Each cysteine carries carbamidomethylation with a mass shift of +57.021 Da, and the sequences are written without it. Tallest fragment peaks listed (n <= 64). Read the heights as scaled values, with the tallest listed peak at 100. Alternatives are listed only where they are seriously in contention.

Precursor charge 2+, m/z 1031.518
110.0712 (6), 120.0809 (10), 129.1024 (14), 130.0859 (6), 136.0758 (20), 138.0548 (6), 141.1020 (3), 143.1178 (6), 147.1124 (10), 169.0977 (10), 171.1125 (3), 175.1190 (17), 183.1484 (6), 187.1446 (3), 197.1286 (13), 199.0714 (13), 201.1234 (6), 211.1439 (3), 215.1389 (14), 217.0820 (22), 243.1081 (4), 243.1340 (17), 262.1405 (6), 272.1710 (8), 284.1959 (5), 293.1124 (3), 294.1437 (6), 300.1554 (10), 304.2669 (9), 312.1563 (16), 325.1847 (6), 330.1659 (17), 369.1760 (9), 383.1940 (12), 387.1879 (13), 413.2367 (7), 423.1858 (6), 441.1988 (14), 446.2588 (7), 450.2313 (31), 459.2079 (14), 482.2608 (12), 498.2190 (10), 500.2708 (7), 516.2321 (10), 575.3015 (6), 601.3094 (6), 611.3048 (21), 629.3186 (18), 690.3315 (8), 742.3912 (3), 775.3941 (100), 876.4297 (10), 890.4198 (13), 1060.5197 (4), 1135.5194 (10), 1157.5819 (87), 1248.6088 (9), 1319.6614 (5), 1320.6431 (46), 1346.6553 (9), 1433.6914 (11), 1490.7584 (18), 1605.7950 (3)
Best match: Q[Deamidated]ISELGIYPAVDPLDSTSR
Reliability: 0.99
Mods: deamidation on Q1
Molecular formula: C90H144N22O33
Theoretical neutral mass: 2061.0266 Da
Order not shown by the fragments: Q1-I2, A10-V11, P13-D15, S16-S18
Labelled peaks:
110.0712 6 ?
120.0809 10 ?
129.1024 14 ?
130.0859 6 ?
136.0758 20 immonium Y
138.0548 6 ?
141.1020 3 internal-PA-CO
143.1178 6 internal-LG-CO
147.1124 10 ?
169.0977 10 internal-PA
171.1125 3 internal-LG
175.1190 17 y1
183.1484 6 internal-PL-CO
187.1446 3 ?
197.1286 13 ?
199.0714 13 internal-SE-H2O
201.1234 6 internal-IS
211.1439 3 internal-PL
215.1389 14 a2
217.0820 22 internal-SE
243.1081 4 ?
243.1340 17 b2
262.1405 6 ?
272.1710 8 ?
284.1959 5 internal-LGI
293.1124 3 ?
294.1437 6 ?
300.1554 10 internal-ELG
304.2669 9 ?
312.1563 16 b3-H2O
325.1847 6 ?
330.1659 17 b3
369.1760 9 ?
383.1940 12 internal-PAVD
387.1879 13 internal-SELG
413.2367 7 internal-ELGI
423.1858 6 ?
441.1988 14 b4-H2O
446.2588 7 ?
450.2313 31 y4
459.2079 14 b4
482.2608 12 ?
498.2190 10 ?
500.2708 7 ?
516.2321 10 ?
575.3015 6 ?
601.3094 6 ?
611.3048 21 b6-H2O
629.3186 18 b6
690.3315 8 ?
742.3912 3 b7
775.3941 100 y7
876.4297 10 ?
890.4198 13 y8
1060.5197 4 y10
1135.5194 10 ?
1157.5819 87 y11
1248.6088 9 ?
1319.6614 5 ?
1320.6431 46 y12
1346.6553 9 ?
1433.6914 11 ?
1490.7584 18 y14
1605.7950 3 ?

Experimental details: The proteins were cleaved with trypsin. The peptides were measured on Q Exactive.